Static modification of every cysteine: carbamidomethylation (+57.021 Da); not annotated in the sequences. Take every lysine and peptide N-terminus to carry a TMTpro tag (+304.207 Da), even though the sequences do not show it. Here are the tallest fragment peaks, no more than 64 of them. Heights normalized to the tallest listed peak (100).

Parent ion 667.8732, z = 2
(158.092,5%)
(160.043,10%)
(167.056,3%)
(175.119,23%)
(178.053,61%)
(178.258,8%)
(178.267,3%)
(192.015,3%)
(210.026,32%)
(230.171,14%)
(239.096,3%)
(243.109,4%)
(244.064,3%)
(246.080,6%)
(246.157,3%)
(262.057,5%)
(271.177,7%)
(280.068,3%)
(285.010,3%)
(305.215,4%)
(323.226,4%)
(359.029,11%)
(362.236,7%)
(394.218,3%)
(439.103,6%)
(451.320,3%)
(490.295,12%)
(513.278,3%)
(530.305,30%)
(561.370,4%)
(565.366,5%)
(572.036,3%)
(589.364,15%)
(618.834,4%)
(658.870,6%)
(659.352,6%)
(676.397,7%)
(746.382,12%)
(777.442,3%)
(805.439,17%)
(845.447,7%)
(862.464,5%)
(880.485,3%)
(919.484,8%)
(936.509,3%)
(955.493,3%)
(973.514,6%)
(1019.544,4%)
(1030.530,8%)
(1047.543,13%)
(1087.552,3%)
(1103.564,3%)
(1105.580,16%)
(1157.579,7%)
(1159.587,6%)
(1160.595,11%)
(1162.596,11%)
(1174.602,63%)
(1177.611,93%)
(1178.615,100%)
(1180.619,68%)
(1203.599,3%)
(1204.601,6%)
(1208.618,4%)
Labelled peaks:
175.119  y1
530.305  y5
659.352  y6
746.382  y7
845.447  y8
973.514  y9
362.236  b1
490.295  b2
589.364  b3
676.397  b4
805.439  b5
862.464  b6
919.484  b7
1047.543  b8
158.092  y1-NH3
271.177  y2-NH3
513.278  y5-NH3
955.493  y9-H2O
561.370  a3
777.442  a5
1019.544  a8
658.870  precursor-H2O^2
243.109  internal-GGQ
305.215  whole tag
Putative IDs:
  GQVSEGGQLR (confident, 99%)
Modifications: only the fixed ones
Formula: C49[13C]7H96N16[15N]2O19
Explained intensity: 26%
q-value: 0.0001
From protein: Sorting nexin-27 (Snx27, Q3UHD6)
Species: Mus musculus

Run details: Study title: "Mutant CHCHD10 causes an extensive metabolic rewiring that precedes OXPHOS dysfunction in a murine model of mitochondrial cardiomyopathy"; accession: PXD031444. The analysed material came from Mus musculus. The study asks how mutant CHCHD10 drives metabolic rewiring and the mitochondrial integrated stress response in the heart before bioenergetic failure. Heart tissue from CHCHD10 knock-in mutant mice and wild-type controls was profiled by proteomics. Protease for the digest: trypsin. Measured on Orbitrap Fusion Lumos (HCD).